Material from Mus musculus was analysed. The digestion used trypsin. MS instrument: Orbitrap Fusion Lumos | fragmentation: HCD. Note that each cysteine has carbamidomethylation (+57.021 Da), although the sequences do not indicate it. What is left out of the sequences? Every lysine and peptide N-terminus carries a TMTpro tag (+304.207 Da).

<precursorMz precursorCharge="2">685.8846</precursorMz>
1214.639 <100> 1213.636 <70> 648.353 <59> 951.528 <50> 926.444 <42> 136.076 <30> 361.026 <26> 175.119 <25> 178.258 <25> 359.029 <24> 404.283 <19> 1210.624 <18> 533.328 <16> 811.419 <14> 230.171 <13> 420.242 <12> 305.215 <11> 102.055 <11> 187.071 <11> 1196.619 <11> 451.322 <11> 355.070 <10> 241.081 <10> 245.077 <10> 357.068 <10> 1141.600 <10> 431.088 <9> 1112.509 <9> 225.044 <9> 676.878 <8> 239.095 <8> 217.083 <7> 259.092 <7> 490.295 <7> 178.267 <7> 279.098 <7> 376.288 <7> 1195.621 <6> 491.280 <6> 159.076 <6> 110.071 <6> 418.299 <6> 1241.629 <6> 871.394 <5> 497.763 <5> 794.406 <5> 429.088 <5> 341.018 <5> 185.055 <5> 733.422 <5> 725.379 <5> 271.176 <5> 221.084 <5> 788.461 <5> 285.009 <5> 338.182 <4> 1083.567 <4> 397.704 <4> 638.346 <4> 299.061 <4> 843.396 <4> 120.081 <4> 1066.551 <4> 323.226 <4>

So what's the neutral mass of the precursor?
The expression (m/z − 1.00728) × 2 evaluates to 1369.755 Da.

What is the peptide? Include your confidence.
- DAFSSLSALR - 0.99

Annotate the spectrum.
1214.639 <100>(n/a) 1213.636 <70>(n/a) 648.353 <59>(n/a) 951.528 <50>(y9) 926.444 <42>(n/a) 136.076 <30>(n/a) 361.026 <26>(n/a) 175.119 <25>(y1) 178.258 <25>(n/a) 359.029 <24>(n/a) 404.283 <19>(n/a) 1210.624 <18>(n/a) 533.328 <16>(n/a) 811.419 <14>(n/a) 230.171 <13>(n/a) 420.242 <12>(b1) 305.215 <11>(intact tag) 102.055 <11>(n/a) 187.071 <11>(n/a) 1196.619 <11>(n/a) 451.322 <11>(n/a) 355.070 <10>(n/a) 241.081 <10>(n/a) 245.077 <10>(n/a) 357.068 <10>(n/a) 1141.600 <10>(n/a) 431.088 <9>(n/a) 1112.509 <9>(n/a) 225.044 <9>(n/a) 676.878 <8>(parent-H2O++) 239.095 <8>(n/a) 217.083 <7>(n/a) 259.092 <7>(n/a) 490.295 <7>(n/a) 178.267 <7>(n/a) 279.098 <7>(n/a) 376.288 <7>(n/a) 1195.621 <6>(n/a) 491.280 <6>(b2) 159.076 <6>(n/a) 110.071 <6>(n/a) 418.299 <6>(n/a) 1241.629 <6>(n/a) 871.394 <5>(n/a) 497.763 <5>(n/a) 794.406 <5>(b5-H2O) 429.088 <5>(n/a) 341.018 <5>(n/a) 185.055 <5>(n/a) 733.422 <5>(y7) 725.379 <5>(b4) 271.176 <5>(y2-NH3) 221.084 <5>(n/a) 788.461 <5>(n/a) 285.009 <5>(n/a) 338.182 <4>(n/a) 1083.567 <4>(b8) 397.704 <4>(n/a) 638.346 <4>(b3) 299.061 <4>(n/a) 843.396 <4>(n/a) 120.081 <4>(imm(F)) 1066.551 <4>(n/a) 323.226 <4>(n/a)

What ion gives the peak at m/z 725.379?
The peak at m/z 725.379 is b4: the first 4 residues (DAFS), charge 1+.

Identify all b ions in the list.
b1, b2, b3, b4 and b8.

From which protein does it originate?
Immunoglobulin superfamily containing leucine-rich repeat protein (Islr, Q6GU68), residues 140 to 149.